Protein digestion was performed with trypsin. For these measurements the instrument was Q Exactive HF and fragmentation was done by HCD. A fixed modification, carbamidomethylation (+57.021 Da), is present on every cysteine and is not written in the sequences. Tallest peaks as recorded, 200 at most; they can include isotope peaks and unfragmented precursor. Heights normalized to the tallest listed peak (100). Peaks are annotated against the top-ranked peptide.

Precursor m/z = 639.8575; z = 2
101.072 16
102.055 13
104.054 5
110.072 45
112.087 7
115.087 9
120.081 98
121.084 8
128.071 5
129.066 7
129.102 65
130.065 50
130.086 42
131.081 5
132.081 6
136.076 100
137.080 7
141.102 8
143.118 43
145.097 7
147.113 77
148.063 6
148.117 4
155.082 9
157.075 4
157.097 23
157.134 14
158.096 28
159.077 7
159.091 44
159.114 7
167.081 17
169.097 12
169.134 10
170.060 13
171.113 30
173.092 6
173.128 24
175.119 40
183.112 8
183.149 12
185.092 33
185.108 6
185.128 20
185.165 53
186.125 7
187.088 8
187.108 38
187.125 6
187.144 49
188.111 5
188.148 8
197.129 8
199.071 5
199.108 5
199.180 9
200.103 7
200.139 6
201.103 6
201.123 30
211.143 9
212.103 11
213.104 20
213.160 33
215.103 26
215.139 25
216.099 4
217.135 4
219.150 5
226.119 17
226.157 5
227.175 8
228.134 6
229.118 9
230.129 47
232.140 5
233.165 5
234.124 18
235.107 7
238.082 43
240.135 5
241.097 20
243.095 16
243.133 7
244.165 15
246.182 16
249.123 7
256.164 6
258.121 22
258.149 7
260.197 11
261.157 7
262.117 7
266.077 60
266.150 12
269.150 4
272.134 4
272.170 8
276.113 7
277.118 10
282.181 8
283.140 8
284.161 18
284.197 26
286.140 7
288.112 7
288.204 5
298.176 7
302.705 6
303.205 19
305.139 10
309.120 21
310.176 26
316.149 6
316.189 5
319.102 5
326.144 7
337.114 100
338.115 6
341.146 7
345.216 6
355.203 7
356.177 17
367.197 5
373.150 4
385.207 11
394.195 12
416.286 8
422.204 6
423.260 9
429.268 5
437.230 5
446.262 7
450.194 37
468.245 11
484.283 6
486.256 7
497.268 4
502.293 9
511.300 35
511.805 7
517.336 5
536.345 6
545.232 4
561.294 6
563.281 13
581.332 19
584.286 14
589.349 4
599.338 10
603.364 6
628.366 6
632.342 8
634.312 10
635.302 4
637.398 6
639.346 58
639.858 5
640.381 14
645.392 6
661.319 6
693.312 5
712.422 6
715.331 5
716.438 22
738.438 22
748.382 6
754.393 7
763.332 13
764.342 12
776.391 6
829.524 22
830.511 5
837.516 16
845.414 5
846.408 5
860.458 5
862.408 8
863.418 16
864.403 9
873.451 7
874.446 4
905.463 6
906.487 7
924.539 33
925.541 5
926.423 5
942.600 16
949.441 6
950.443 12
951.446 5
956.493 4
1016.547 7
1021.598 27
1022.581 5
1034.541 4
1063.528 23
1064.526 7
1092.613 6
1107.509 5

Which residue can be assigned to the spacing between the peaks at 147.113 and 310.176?
For a gap of 163.063, the match is tyrosine (Y), with residue mass 163.063.

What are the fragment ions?
136.076 [immonium Y], 147.113 [y1], 129.102 [y1-H2O], 230.129 [a2], 159.091 [immonium W], 130.086 [y1-NH3], 511.300 [y9^2], 924.539 [y8], 1021.598 [y9], 310.176 [y2], 258.121 [b2], 738.438 [y6], 284.161 [int(PSV)], 837.516 [y7], 266.150 [int(PSV-H2O)], 385.207 [int(PSVT)], 599.338 [int(PSVTTI)], 423.260 [y3], 502.293 [y9-H2O^2], 486.256 [int(PSVTT)], 298.176 [int(TTI-H2O)], 137.080 [immonium Y isotope], 511.805 [y9^2 isotope], 637.398 [y5], 536.345 [y4], 316.189 [int(TTI)], 639.858 [precursor^2], 429.268 [int(TTII)], 925.541 [y8 isotope], 148.117 [y1 isotope]

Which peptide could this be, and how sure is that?
WAPSVTTIIYK
Confidence: almost certain, 99%

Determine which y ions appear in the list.
y1, y2, y3, y4, y5, y6, y7, y8 and y9.

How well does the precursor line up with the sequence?
The theoretical m/z is 639.8583, which gives an error of -1.2 ppm.

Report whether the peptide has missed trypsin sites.
No.

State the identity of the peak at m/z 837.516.
The peak at m/z 837.516 belongs to y7, i.e. the last 7 residues (VTTIIYK), charge 1+.